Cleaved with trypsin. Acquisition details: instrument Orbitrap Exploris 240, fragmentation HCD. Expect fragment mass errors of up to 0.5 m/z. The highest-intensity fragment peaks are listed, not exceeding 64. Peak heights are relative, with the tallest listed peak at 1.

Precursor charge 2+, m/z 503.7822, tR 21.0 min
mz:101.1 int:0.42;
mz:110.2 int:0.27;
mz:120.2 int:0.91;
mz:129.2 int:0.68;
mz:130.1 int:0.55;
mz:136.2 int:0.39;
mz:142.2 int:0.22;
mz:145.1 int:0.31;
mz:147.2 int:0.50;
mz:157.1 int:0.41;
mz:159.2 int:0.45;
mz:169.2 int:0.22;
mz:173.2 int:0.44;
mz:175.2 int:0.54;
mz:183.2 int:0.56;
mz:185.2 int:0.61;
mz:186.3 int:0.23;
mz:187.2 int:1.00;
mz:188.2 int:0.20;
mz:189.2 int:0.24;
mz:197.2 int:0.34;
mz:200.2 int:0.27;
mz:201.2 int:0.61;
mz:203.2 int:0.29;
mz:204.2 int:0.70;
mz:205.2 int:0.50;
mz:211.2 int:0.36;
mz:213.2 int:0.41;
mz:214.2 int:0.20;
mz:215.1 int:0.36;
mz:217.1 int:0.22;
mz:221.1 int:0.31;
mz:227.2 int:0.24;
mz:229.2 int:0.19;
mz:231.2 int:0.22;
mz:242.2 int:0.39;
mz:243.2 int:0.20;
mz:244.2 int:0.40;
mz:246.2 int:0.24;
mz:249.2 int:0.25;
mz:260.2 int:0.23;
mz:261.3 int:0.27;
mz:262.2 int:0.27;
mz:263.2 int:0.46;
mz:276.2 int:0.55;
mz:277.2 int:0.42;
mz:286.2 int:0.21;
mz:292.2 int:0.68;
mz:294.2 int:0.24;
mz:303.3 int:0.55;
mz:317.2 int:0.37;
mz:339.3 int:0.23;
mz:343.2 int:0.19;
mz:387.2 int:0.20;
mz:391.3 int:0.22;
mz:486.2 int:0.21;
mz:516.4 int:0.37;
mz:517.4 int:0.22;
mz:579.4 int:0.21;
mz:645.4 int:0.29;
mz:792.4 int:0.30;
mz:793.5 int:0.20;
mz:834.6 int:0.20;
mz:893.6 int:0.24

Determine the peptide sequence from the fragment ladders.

The precursor is at m/z 503.7822, its charge is 2+, and its neutral mass is 1005.550 Da.

The y series goes from the C-terminus, and its starting value is water plus a proton (19.018):
y1 147.2: +128.2 = K/Q
y2 204.2: +57.0 = G
y3 303.3: +99.1 = V
y ion 516.4: +213.1 = a gap that fits G + R, or N + V (order open)
y ion 645.4: +129.0 = E
y ion 792.4: +147.0 = F
y ion 893.6: +101.2 = T
MH+ - last y ion: 113.0 = L/I

Together the steps give LTFE[213.1 Da]VG(K/Q), with each open stretch written as its mass. Each L may be isoleucine.

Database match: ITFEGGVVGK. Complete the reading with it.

213.1: GGV, 213.111 by calculation
Its calculated mass is 1005.549 Da, and the precursor gives 1005.550.

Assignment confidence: 99%
Annotated peaks:
120.2  immonium F
129.2  y1-H2O
147.2  y1
187.2  a2
197.2  b2-H2O
204.2  y2
215.1  b2
286.2  y3-NH3
303.3  y3
516.4  y6
645.4  y7
792.4  y8
793.5  y8 isotope
893.6  y9